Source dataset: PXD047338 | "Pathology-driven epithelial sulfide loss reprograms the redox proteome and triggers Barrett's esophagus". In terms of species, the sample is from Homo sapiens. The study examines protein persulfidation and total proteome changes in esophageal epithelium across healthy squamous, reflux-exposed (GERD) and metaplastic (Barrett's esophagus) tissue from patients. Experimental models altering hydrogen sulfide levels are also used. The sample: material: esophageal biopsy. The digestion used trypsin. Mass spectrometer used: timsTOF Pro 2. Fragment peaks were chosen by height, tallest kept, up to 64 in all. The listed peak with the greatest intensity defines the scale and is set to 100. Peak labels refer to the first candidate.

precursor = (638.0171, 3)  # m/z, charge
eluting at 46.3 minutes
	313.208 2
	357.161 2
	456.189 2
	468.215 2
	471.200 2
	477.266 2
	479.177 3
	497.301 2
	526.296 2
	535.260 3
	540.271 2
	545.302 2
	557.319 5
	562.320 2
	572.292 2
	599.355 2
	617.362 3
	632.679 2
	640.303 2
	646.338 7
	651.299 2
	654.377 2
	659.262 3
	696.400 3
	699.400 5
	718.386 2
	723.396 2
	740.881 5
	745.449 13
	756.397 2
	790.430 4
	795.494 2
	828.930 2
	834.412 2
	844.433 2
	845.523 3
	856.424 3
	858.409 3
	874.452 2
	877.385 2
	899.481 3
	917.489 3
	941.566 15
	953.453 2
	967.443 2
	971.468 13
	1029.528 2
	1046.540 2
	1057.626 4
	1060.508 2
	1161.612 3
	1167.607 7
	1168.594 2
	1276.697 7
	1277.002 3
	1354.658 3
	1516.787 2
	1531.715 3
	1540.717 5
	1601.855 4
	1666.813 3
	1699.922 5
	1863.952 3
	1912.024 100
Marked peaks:
617.362	y6
745.449	y7 +K
941.566	y9 +PV
557.319	b5
971.468	b9
1167.607	b11 +PV
740.881	b14(2+) +KGQ
790.430	b15(2+) +V
599.355	y6-H2O
953.453	b9-H2O
874.452	b17-H2O(2+)
Candidate peptides:
  GRVPFNGQDPVKGQVSVK | fairly confident
Bonds covered: 6 of 17; Protein: Elafin (PI3, P19957); Position in protein: 37-54; Residues the ladder does not order: G1-F5, N6-D9, P10-V11, G13-Q14, S16-K18